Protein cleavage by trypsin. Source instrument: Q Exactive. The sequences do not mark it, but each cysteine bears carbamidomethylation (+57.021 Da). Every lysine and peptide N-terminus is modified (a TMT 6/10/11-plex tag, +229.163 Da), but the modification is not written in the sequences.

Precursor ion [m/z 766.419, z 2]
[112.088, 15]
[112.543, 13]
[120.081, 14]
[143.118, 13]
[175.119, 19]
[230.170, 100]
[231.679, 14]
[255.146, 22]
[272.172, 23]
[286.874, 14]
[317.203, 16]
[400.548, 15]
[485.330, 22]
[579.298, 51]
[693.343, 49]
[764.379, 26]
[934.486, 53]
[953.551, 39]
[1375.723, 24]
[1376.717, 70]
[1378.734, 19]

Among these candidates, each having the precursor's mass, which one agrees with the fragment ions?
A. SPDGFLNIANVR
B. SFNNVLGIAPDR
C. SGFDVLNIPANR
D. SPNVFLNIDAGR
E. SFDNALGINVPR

E fits best. In terms of matched b and y ions, the counts are 2 for A, 2 for B, 2 for C, 2 for D and 8 for E.

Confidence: confident, 99%
Marked peaks: imm R-NH3 (112.088) | imm F (120.081) | y1 (175.119) | whole tag (230.170) | y2-NH3 (255.146) | y2 (272.172) | b1 (317.203) | b3 (579.298) | b4 (693.343) | b5 (764.379) | b7 (934.486) | y9 (953.551)